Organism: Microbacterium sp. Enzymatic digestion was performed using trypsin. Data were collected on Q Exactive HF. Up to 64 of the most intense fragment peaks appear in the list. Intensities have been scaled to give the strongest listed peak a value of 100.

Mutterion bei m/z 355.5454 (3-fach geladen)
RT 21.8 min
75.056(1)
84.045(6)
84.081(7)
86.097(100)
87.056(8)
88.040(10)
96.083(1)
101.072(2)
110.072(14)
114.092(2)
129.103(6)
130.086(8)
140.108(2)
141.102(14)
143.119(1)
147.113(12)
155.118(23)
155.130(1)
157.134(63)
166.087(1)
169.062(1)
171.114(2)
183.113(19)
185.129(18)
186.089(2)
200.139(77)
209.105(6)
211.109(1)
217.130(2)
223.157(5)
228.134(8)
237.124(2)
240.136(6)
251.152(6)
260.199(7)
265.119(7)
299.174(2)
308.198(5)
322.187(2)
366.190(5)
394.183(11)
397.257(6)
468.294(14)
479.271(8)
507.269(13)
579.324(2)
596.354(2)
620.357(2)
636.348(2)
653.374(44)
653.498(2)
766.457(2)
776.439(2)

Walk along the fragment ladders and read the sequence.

Charge 3+ and m/z 355.5454 put the neutral mass of the precursor at 1063.614 Da.

y ions, from the C-terminus, starting at water plus a proton (19.018):
y1 147.113: +128.095 = K
y2 260.199: +113.086 = L/I
y3 397.257: +137.058 = H
y4 468.294: +71.037 = A
y5 596.354: +128.060 = Q
y6 653.374: +57.020 = G
y7 766.457: +113.083 = L/I
How far from the last y ion to MH+? 298.16 = a stretch of undetermined residues

We read the b series from the N-terminus, starting from a proton (1.007):
b2 228.134: +227.127 = a gap that could be A + R, or L/I + N, or Q + V
b3 299.174: +71.040 = A

These singly charged ions give only part of the sequence: [gap 227.127]ALGQAHLK. Read L as L or I.

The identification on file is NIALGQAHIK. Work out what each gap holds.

- NI: calculated 227.127, observed 227.127
Peptide mass: 1063.614 Da (calculated).

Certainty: 0.99
Explained peaks:
mz,ion
84.045,imm(Q-NH3)
84.081,imm(K-NH3)
86.097,imm(L/I)
87.056,a1
101.072,imm(Q)
110.072,imm(H)
129.103,y1-H2O
130.086,y1-NH3
143.119,int(LG-CO)
147.113,y1
157.134,int(IA-CO)
171.114,int(LG)
185.129,int(IA)
186.089,int(GQ)
200.139,a2
209.105,int(AH)
211.109,b2-NH3
223.157,int(HI-CO)
228.134,b2
251.152,int(HI)
260.199,y2
299.174,b3
322.187,int(AHI)
394.183,int(GQAH)
397.257,y3
468.294,y4
579.324,b6-H2O
596.354,y5
636.348,y6-NH3
653.374,y6
766.457,y7